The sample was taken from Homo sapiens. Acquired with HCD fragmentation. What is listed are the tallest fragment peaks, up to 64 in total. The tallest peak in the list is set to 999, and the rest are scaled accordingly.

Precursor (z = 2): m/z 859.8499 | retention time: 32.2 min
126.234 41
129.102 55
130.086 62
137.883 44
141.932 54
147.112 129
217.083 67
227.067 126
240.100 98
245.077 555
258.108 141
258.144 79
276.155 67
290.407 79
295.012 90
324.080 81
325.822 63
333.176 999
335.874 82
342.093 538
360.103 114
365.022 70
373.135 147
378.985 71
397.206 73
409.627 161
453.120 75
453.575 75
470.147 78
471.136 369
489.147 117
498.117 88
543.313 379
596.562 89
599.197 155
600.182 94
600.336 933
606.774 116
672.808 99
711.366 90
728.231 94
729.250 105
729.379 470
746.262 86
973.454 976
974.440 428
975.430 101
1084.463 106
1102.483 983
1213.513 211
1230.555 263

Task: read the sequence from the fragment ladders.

Given a precursor m/z of 859.8499 and a charge of 2+, the neutral mass equals 1717.685 Da.

y series, C-terminal end first, starting from the mass of water plus a proton (19.018):
y1 147.112: +128.094 = K
y2 276.155: +129.043 = E
y3 333.176: +57.021 = G
y5 543.313: +210.137 = a gap that could be L/I + P
y6 600.336: +57.023 = G
y7 729.379: +129.043 = E
y9 973.454: +244.075 = a gap that could be D + E, or M(+15.99) + P
y10 1102.483: +129.029 = E
y11 1230.555: +128.072 = Q
Last y ion to MH+: 488.14 = a stretch of undetermined residues

The b series is read from the N-terminus and starts from a proton (1.007):
b2 245.077: +244.070 = a gap that could be D + E, or M(+15.99) + P
b3 360.103: +115.026 = D
b4 489.147: +129.044 = E

What the steps support is {244.070}DEQE{244.075}EG{210.137}GEK; they leave the rest open.

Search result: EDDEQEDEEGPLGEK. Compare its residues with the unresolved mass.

Gap 244.070 -> ED (244.070)
Gap 244.075 -> DE (244.070)
Gap 210.137 -> PL (210.137)
Calculated mass 1717.680 Da; observed 1717.685 Da.

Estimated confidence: secure
Interpreted peaks: 147.112: y1 | 276.155: y2 | 333.176: y3 | 543.313: y5 | 600.336: y6 | 729.379: y7 | 973.454: y9 | 1102.483: y10 | 1230.555: y11 | 245.077: b2 | 360.103: b3 | 489.147: b4 | 129.102: y1-H2O | 130.086: y1-NH3 | 258.144: y2-H2O | 711.366: y7-H2O | 1084.463: y10-H2O | 1213.513: y11-NH3 | 606.774: y11-H2O 2+ | 227.067: b2-H2O | 342.093: b3-H2O | 471.136: b4-H2O | 599.197: b5-H2O | 600.182: b5-NH3 | 728.231: b6-H2O | 217.083: a2 | 240.100: internal-EQ-H2O | 258.108: internal-EQ | 373.135: internal-DEQ | 397.206: internal-EGPL